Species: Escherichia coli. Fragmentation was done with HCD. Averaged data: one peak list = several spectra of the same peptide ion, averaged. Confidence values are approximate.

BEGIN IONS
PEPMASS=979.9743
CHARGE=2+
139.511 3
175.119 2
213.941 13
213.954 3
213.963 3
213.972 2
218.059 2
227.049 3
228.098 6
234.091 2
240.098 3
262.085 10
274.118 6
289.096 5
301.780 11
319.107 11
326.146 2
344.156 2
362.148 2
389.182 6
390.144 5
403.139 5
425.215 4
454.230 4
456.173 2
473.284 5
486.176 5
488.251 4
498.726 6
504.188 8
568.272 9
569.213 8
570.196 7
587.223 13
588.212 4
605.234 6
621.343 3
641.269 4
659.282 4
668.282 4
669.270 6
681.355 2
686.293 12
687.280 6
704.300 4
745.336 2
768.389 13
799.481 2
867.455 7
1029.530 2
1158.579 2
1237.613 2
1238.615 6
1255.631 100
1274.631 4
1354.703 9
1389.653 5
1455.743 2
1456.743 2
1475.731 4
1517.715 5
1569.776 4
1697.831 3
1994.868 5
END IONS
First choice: LAEQGADSSADDAAAINALR
Estimated probability: 90%
Modifications: none
Backbone bonds with an ion: 7 of 19
Source protein: Uncharacterized protein YjbG (yjbG, P32688)
Taxon: Escherichia coli
Assigned peaks:
y1 175.119
y4 473.284
b7-NH3 668.282
y8 799.481
y10 1029.530
y13 1274.631
y14 1389.653
y16 1517.715